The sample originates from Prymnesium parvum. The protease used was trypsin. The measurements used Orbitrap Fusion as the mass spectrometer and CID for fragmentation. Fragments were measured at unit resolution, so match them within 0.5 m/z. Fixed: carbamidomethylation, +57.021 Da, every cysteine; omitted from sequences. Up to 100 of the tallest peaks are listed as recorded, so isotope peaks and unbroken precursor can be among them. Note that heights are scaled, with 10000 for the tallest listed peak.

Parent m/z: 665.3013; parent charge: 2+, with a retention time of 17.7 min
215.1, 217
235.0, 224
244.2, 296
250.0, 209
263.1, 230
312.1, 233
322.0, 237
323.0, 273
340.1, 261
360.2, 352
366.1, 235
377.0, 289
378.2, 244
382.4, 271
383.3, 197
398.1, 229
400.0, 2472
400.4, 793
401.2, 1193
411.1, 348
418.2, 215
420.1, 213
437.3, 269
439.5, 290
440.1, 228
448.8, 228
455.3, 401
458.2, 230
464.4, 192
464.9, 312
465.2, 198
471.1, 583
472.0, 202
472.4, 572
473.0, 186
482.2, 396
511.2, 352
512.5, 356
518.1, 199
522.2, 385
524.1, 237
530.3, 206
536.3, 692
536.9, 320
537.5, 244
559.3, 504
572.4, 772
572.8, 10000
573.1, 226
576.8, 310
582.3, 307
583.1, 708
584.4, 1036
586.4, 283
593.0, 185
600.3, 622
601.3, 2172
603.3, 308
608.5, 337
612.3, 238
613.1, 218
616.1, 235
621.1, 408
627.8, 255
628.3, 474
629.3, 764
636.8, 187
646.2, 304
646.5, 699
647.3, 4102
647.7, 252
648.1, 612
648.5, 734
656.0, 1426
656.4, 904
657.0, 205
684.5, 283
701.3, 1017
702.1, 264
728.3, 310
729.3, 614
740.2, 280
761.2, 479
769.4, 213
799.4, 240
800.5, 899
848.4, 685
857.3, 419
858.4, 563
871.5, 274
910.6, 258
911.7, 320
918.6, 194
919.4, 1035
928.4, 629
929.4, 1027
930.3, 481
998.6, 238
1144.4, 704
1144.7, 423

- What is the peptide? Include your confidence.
  1. NAPGAASDSPDTAR 0.99

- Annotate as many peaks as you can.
  y12^2+ (572.8), precursor-H2O^2+ (656.0), y9 (919.4), y8 (848.4), y5 (559.3), y6-H2O (628.3), b6 (482.2), b5 (411.1), y6 (646.2), b4 (340.1), a4 (312.1), b6-NH3 (465.2)